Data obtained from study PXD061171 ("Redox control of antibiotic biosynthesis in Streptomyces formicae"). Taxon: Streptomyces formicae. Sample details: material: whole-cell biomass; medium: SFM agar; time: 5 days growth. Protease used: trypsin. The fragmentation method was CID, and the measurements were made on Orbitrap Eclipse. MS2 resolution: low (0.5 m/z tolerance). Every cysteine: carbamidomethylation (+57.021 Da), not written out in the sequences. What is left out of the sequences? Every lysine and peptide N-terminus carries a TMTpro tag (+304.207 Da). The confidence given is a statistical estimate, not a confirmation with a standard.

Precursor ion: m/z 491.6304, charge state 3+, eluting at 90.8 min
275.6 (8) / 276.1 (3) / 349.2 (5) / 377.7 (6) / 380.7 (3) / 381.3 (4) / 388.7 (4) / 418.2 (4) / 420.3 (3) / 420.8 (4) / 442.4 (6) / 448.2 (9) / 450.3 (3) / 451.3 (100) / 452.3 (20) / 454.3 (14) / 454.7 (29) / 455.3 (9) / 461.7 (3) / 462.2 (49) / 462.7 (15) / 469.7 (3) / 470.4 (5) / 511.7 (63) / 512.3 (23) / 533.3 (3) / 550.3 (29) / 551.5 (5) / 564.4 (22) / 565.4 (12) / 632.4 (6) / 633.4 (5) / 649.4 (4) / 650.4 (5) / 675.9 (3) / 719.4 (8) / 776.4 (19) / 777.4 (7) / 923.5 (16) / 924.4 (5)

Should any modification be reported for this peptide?
None.

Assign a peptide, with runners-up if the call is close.
DWLGFVK - confident

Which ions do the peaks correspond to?
y2^2 = 275.6; y4^2 = 377.7; b4^2 = 388.7; b1 = 420.3; y1 = 451.3; y1 isotope = 452.3; b5^2 = 462.2; b6^2 = 511.7; y2-17 = 533.3; y2 = 550.3; y2 isotope = 551.5; b3 = 719.4; b4 = 776.4; b4 isotope = 777.4; b5 = 923.5; b5 isotope = 924.4

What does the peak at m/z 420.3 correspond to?
m/z 420.3 corresponds to b1, i.e. the first residue (D), charge 1+.

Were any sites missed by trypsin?
Missed cleavages: none.

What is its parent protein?
GTP pyrophosphokinase (KY5_1297c, A0A291Q486), residues 576 to 582 (other genes whose proteins hold it: 1).